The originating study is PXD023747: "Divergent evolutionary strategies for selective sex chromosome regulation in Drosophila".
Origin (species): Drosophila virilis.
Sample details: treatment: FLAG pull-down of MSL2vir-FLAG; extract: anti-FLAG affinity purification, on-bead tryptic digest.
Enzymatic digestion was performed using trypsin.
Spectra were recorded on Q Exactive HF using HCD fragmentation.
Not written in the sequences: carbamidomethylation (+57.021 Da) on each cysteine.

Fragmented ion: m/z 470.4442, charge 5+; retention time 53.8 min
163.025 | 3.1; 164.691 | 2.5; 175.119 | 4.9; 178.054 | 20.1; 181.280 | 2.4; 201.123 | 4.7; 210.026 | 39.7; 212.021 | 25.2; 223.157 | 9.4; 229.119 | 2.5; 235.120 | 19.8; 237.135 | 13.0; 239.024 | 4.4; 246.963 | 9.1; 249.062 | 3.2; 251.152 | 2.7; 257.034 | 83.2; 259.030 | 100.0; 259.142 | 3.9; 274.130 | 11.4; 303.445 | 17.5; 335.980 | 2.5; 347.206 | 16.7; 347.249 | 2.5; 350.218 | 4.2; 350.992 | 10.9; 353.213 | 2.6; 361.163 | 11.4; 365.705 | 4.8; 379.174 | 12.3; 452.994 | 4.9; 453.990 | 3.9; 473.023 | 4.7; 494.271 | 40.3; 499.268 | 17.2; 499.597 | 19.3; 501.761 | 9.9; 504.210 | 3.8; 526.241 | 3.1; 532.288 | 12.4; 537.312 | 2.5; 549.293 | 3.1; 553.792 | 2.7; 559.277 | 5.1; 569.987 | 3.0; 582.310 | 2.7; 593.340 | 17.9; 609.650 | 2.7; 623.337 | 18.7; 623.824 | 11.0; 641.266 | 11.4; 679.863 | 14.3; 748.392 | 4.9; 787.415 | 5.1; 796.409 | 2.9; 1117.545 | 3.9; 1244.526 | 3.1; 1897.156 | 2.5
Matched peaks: 175.12 [y1], 347.21 [y3], 494.27 [y4], 593.34 [y5], 365.71 [y6(2+)], 787.42 [y7], 501.76 [y9(2+)], 1117.55 [y10], 559.28 [y10(2+)], 679.86 [y12(2+)], 748.39 [y13(2+)], 499.27 [y13(3+)], 532.29 [y14(3+)], 569.99 [y15(3+)], 235.12 [b2], 379.17 [b4], 526.24 [b5], 641.27 [b6], 259.14 [y2-NH3], 274.13 [b3-H2O], 361.16 [b4-H2O], 350.22 [internal IVH], 504.21 [internal PGSFD]
Assignment: HPGSFDIVHIKDSQGHVFATR
Match probability: 0.99
Chemical formula: C105H158N32O30
Precursor error: +1.0 ppm
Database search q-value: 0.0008
Taxon: Drosophila virilis
Order not shown by the fragments: H1-P2, G3-S4, I10-K11, S13-Q14, A19-T20